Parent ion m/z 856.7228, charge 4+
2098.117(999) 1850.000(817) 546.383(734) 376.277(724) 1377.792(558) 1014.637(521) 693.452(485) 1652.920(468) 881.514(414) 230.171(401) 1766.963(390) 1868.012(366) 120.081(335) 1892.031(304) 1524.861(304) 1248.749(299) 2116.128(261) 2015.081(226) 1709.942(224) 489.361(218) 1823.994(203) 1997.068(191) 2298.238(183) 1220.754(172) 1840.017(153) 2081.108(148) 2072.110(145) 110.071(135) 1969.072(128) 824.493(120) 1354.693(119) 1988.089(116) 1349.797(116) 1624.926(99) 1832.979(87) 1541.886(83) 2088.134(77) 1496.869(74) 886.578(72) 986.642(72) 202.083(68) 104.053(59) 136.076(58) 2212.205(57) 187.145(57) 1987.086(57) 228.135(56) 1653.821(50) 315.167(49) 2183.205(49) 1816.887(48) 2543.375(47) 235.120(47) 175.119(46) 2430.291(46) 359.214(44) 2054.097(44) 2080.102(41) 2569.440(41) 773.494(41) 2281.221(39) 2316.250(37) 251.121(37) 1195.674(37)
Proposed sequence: (tmt)-EGK(tmt)LQPHEFQGGTFTISNLGMFGIK(tmt)
Confidence in the match: near certain
Modifications: a TMT 6/10/11-plex tag on the N-terminus, a TMT 6/10/11-plex tag on K3 and a TMT 6/10/11-plex tag on K25
Monoisotopic mass: 3422.8629 Da
Precursor mass error: -0.2 ppm
Explained intensity: 86%
Bonds covered: 22 of 24
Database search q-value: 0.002
Observed mass: 3422.862 Da
Peak labels: imm(M) (104.05); imm(H) (110.07); imm(F) (120.08); SN internal (202.08); NL internal (228.14); cleaved tag (230.17); PH internal (235.12); ISN internal (315.17); b1 (359.21); y1 (376.28); y2 (489.36); y3 (546.38); y4 (693.45); b3 (773.49); y5 (824.49); y6 (881.51); b4 (886.58); a5 (986.64); b5 (1014.64); y9 (1195.67); a7 (1220.75); b7 (1248.75); a8 (1349.80); b8 (1377.79); a9 (1496.87); b9 (1524.86); a10 (1624.93); b10 (1652.92); b11 (1709.94); b12 (1766.96); a13 (1840.02); b13-H2O (1850.00); b13 (1868.01); a14 (1987.09); a14+i (1988.09); b14-H2O (1997.07); b14 (2015.08); a15 (2088.13); b15-H2O (2098.12); b15 (2116.13); b17-H2O (2298.24); b17 (2316.25); b18 (2430.29); b19 (2543.38)

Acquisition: The specimen is from Homo sapiens. Experimental condition: strain: iPSC line with NKX2-1 GFP and SFTPC tdTomato reporters; material: iPSC-derived alveolar epithelial type 2 cells; genotype: doxycycline-inducible KRAS G12D in AAVS1; extract: whole proteome; tmt mix: doxycycline vs vehicle. The enzyme used for digestion was trypsin. MS instrument: Q Exactive HF-X. Processing: isotope clusters collapsed and converted to charge 1; other peaks left as measured.